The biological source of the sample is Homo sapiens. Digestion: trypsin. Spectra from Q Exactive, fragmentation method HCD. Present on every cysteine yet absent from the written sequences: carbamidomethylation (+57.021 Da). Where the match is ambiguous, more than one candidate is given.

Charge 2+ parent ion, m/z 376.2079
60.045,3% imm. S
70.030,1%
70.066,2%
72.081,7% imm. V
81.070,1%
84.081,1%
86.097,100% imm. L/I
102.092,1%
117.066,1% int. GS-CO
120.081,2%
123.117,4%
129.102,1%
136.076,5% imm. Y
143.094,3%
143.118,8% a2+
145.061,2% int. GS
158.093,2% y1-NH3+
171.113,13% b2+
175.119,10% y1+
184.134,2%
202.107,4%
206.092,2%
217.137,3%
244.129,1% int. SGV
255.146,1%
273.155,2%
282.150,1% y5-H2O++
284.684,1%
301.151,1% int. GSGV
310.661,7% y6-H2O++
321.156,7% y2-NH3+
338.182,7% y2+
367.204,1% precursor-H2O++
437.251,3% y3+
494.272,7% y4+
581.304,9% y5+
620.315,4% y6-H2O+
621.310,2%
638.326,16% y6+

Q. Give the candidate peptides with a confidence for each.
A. LGSGVYR
Certainty: near certain, 99%
Also possible: nothing close

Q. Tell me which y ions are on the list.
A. y1, y2, y3, y4, y5 and y6.

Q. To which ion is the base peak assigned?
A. m/z 86.097 is identified as imm. L/I, representing the immonium ion of leucine or isoleucine.